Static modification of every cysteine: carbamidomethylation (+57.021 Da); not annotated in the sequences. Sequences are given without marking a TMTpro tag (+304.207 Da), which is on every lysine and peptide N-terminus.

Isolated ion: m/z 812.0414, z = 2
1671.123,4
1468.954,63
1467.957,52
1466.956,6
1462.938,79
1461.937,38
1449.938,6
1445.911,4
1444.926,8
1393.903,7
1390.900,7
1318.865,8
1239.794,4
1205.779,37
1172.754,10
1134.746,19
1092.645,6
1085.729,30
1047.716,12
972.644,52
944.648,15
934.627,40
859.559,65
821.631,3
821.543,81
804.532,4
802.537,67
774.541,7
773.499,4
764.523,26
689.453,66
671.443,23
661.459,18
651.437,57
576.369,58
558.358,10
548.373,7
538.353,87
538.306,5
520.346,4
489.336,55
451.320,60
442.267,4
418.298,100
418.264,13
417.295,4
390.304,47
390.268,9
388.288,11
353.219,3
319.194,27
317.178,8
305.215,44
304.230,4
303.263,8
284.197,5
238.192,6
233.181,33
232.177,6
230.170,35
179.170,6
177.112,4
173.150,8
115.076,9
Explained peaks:
451.320: y1
538.353: y2
651.437: y3
764.523: y4
821.543: y5
934.627: y6
1047.716: y7
1134.746: y8
1205.779: y9
418.298: b1
489.336: b2
576.369: b3
689.453: b4
802.537: b5
859.559: b6
972.644: b7
1085.729: b8
1172.754: b9
520.346: y2-H2O
558.358: b3-H2O
671.443: b4-H2O
390.304: a1
548.373: a3
661.459: a4
774.541: a5
944.648: a7
284.197: int LLG
305.215: whole tag
Assignment: IASLLGLLSK - high
Backbone bonds with an ion: 9 of 9 | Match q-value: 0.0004 | Protein match: Integrator complex subunit 4 (INTS4, Q96HW7) | Position in protein: 92-101 | Taxon: Homo sapiens | Neutral mass: 1622.068 Da | Stretches of unproven order: none

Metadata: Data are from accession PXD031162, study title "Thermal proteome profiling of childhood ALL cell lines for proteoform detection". The sample was sourced from Homo sapiens. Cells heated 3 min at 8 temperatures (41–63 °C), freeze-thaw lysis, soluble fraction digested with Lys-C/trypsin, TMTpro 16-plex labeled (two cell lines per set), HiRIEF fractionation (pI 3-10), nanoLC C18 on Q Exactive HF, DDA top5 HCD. Sample conditions: material: cells; health: childhood B cell precursor acute lymphoblastic leukemia; extract: soluble protein after heat treatment; fraction: 56. Proteolysis was carried out with trypsin. Acquired on Q Exactive HF with HCD.